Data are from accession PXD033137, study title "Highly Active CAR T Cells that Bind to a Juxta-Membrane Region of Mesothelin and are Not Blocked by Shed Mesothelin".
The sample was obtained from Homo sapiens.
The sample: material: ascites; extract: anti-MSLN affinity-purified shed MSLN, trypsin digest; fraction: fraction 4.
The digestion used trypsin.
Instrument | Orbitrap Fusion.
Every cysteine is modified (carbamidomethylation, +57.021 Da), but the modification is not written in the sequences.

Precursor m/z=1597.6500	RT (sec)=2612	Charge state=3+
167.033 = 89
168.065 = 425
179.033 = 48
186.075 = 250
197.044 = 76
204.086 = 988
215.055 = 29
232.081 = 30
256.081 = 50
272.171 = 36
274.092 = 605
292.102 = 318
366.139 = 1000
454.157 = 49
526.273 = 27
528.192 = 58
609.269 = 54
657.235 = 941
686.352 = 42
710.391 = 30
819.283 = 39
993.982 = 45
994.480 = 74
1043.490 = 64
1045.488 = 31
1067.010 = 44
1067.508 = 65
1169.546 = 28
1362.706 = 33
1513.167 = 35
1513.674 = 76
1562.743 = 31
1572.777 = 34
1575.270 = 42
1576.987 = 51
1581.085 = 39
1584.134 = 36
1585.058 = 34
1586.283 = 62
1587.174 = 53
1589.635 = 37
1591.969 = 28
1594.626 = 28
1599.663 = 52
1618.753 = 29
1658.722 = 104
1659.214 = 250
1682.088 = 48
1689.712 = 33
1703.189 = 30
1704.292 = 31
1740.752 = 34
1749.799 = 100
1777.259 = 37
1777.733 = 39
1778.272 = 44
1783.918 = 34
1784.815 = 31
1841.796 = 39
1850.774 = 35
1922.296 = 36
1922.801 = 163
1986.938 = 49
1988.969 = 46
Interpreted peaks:
mz,ion
526.273,y4
710.391,y6 +LA
1043.490,y9 +SMD
1169.546,b11-H2O
168.065,HexNAc-2H2O oxonium
186.075,HexNAc-H2O oxonium
204.086,HexNAc oxonium
274.092,NeuAc-H2O oxonium
292.102,NeuAc oxonium
366.139,HexHexNAc oxonium
528.192,Hex2HexNAc oxonium
657.235,HexHexNAcNeuAc oxonium
993.982,Y1^2
1067.010,Y1+Fuc^2
1986.938,Y1
994.480,Y1^2 isotope
1067.508,Y1+Fuc^2 isotope
Best hit: ALSQQN[+3007.0580]VSMDLATFMK 0.90
Modified residues: an N-glycan of composition HexNAc5Hex6Fuc1NeuAc3 on N6
Chemical formula: C191H312N28O108S2
Monoisotopic mass: 4789.9224 Da
Mass error: +1.2 ppm
Bonds covered: 3 of 15
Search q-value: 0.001
Protein match: Mesothelin (MSLN, Q13421)
Species: Homo sapiens
Precursor neutral mass: 4789.928 Da
Order not shown by the fragments: A1-V7, S8-D10, L11-A12, T13-K16